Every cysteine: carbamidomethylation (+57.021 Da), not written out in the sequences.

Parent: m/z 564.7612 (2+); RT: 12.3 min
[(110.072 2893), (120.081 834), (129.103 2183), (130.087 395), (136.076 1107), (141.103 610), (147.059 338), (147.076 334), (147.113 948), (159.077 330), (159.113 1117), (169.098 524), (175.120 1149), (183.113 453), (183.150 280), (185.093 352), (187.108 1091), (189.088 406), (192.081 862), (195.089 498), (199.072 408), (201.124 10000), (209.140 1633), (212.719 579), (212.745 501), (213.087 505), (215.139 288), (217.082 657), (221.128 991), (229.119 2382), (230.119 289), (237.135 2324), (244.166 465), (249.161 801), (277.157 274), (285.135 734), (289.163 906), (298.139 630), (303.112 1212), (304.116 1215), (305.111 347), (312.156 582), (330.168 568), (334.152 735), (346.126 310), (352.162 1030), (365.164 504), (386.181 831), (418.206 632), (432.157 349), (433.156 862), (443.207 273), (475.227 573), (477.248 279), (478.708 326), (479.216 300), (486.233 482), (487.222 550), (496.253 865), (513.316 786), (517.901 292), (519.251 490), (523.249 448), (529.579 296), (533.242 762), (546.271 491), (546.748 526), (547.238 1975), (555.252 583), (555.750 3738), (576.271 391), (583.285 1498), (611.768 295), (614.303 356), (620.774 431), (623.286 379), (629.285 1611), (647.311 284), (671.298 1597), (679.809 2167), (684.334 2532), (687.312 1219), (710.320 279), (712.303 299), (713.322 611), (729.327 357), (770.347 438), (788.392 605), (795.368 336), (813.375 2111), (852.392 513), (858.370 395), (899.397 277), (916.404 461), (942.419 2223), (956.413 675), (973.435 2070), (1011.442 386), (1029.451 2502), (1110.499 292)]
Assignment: VSEETSSSFR (almost certain, 99%)
Modified residues: none
Chemical formula: C46H73N13O20
Error: -1.4 ppm
Backbone bonds with an ion: 7 of 9
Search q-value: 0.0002
Protein's organism: Danio rerio
Precursor neutral mass: 1127.508 Da
Residues whose order the peaks leave open: S7-F9
Ions assigned:
684.334	y6
1029.451	y9
942.419	y8
813.375	y7
583.285	y5
175.120	y1
159.113	a2
187.108	b2
496.253	y4
120.081	imm. F
298.139	b3-H2O
169.098	b2-H2O
1011.442	y9-H2O
795.368	y7-H2O
346.126	internal SEE

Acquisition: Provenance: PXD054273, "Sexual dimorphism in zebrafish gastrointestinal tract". Organism(s): Danio rerio. For digestion, trypsin was used. How were the spectra acquired? On Q Exactive HF, using HCD.